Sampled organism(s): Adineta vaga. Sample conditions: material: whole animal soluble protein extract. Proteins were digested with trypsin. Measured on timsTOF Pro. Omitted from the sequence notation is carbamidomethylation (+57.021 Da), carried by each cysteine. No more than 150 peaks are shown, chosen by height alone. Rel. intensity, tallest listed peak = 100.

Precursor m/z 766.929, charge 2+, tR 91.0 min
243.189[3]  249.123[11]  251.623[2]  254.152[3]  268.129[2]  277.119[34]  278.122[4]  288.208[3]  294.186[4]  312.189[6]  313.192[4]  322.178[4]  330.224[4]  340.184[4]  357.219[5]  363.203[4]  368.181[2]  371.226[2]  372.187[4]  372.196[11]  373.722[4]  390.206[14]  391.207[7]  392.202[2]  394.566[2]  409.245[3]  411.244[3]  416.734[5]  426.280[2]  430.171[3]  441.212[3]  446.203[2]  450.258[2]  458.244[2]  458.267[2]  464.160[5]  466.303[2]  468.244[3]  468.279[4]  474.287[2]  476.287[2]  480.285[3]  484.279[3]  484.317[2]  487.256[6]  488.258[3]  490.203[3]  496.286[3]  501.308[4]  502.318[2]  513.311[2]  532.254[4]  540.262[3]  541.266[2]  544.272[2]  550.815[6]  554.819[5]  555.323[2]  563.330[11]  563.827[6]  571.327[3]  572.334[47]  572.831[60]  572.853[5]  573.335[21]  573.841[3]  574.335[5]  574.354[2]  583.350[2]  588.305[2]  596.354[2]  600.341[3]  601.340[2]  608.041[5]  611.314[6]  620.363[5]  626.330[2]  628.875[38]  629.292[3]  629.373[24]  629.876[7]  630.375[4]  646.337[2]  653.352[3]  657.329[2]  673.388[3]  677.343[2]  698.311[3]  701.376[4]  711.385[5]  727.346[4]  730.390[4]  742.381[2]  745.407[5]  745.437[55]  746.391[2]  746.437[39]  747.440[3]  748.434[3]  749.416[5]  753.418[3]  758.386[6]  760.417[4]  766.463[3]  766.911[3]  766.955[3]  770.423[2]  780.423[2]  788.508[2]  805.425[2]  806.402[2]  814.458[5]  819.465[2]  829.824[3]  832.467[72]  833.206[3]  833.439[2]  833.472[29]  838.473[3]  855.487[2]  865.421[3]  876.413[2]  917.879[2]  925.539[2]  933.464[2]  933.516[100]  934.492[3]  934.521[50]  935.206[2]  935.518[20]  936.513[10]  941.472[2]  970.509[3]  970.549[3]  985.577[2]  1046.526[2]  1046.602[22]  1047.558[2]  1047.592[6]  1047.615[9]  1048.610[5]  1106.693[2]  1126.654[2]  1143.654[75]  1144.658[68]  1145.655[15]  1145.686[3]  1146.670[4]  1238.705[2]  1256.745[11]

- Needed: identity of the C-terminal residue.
  R = arginine.

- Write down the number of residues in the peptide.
  13 residues long.

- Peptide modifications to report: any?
  No, nothing to report.

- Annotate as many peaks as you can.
  a2 (249.12), b2 (277.12), b2 isotope (278.12), y2 (288.21), b3-H2O (372.20), b3 (390.21), b3 isotope (391.21), y7++ (416.73), int. SPFN (446.20), int. PFNV (458.24), y4-NH3 (484.28), b4 (487.26), b4 isotope (488.26), y4 (501.31), y10-H2O++ (563.33), y10-H2O++ isotope (563.83), int. PFNVL (571.33), y10++ (572.33), y10++ isotope (572.83), y10++ 2nd isotope (573.34), y10++ 3rd isotope (573.84), b5 (600.34), b5 isotope (601.34), y11-NH3++ (620.36), y11++ (628.88), y11++ isotope (629.37), y11++ 2nd isotope (629.88), y11++ 3rd isotope (630.38), b6 (701.38), y6 (745.44), y6 isotope (746.44), y6 2nd isotope (747.44), b7-H2O (770.42), y7-H2O (814.46), y7 (832.47), y7 isotope (833.47), y8 (933.52), y8 isotope (934.52), y8 2nd isotope (935.52), y8 3rd isotope (936.51), y9 (1046.60), y10 (1143.65), y10 isotope (1144.66), y10 2nd isotope (1145.66), y11-H2O (1238.71), y11 (1256.75)

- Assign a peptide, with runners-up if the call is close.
  FELPITSPFNVLR
Reliability: very strong
Competing matches: nothing close